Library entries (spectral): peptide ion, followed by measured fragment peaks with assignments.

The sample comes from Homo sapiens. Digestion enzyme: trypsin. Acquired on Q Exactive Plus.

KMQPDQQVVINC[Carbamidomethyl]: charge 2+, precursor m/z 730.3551
-----
120.081 | 299
129.102 | 322
133.054 | 427
136.061 | 238
141.102 | 51
152.057 | 718
154.453 | 36
157.097 | 44
159.076 | 40
167.081 | 89
169.540 | 40
175.119 | 301
178.179 | 41
179.048 | 721 (y1+)
183.113 | 39
185.164 | 71
188.104 | 50
195.112 | 83
207.113 | 91
210.087 | 335
213.160 | 75
216.098 | 98
224.103 | 53
226.118 | 188
228.134 | 99
234.054 | 56
238.118 | 52
244.165 | 76
248.073 | 60
254.112 | 75
259.035 | 64
272.171 | 91
276.065 | 555 (y2-NH3+)
281.124 | 84
288.202 | 191
293.091 | 1000 (y2+)
295.139 | 58
341.144 | 189 (internal QPD)
359.203 | 45
372.187 | 54
388.200 | 328 (b3+)
389.146 | 67 (y3-NH3+)
406.176 | 111 (y3+)
428.703 | 100 (b7++)
469.203 | 245 (internal QPDQ)
472.289 | 106
478.237 | 170 (b8++)
490.760 | 102
533.237 | 56
568.273 | 363 (internal PDQQV)
600.280 | 106 (b5+)
617.311 | 350
667.340 | 229 (internal PDQQVV)
680.818 | 125
755.403 | 830
846.402 | 211
846.732 | 195
856.396 | 518 (b7+)
938.446 | 233 (b8-NH3+)
955.467 | 795 (b8+)
980.518 | 765
1054.531 | 799 (b9+)
-----
Confidence: high